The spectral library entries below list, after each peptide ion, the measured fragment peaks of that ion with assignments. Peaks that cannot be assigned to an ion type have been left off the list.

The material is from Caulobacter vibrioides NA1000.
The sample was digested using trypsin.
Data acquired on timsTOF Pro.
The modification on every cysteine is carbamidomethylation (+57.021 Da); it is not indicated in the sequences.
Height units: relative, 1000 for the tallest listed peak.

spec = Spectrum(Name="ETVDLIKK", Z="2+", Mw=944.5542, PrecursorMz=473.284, mz=[201.121,203.100,231.094,257.198,275.206,312.158,316.150,328.187,342.202,388.291,400.234,408.767,427.183,429.237,441.269,501.380,540.270,598.394,599.371,616.402,715.473,816.514], intensity=[27,26,28,91,291,52,86,48,93,295,24,64,378,51,68,298,121,68,36,1000,844,196], annotation=["internal TV","a2","b2","y2-H2O","y2","b3-H2O","internal TVD","internal VDL","internal DLI","y3","b7 2+","y7 2+","b4-H2O","internal TVDL","internal VDLI","y4","b5-H2O","y5-H2O","y5-NH3","y5","y6","y7"])
ID confidence: 99%

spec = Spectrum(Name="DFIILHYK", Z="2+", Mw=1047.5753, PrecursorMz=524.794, mz=[235.106,251.150,263.100,273.136,301.132,310.175,364.233,376.187,414.214,447.234,477.317,489.266,516.287,560.319,673.403,786.487], intensity=[386,63,235,70,82,70,359,189,119,621,141,61,41,570,1000,505], annotation=["a2","internal LH","b2","internal HY-CO","internal HY","y2","internal ILH","b3","internal LHY","y3","internal IILH","b4","precursor-NH3 2+","y4","y5","y6"])
ID confidence: 99%

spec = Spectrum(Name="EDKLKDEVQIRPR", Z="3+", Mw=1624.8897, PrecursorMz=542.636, mz=[355.161,373.168,449.267,461.282,468.240,562.316,627.370,627.867,691.413,1012.550,1140.649,1496.867,1625.898], intensity=[27,26,104,38,97,22,154,154,44,141,235,117,1000], annotation=["b3-H2O","b3","y7 2+","y11 3+","b4-H2O","y9-NH3 2+","y10 2+","y10 2+ isotope","y11 2+","y8","y9","y12","precursor"])
ID confidence: 99%

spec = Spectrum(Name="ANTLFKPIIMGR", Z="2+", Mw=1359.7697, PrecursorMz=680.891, mz=[259.138,269.123,276.168,287.133,329.183,363.181,382.206,383.191,400.219,407.751,476.265,490.300,529.282,547.288,579.845,588.347,645.373,669.381,671.879,675.377,686.399,814.493,961.556,1074.650,1360.777], intensity=[13,68,23,90,12,10,56,18,48,29,52,11,14,14,12,70,23,17,43,13,435,175,197,20,1000], annotation=["a3","b3-H2O","internal FK","b3","b6-H2O 2+","y3","b4-H2O","b4-NH3","b4","y7 2+","y4","internal TLFK","b5-H2O","b5","y10-NH3 2+","y10 2+","y11 2+","y6-NH3","precursor-H2O 2+","b6","y6","y7","y8","y9","precursor"])
ID confidence: 99%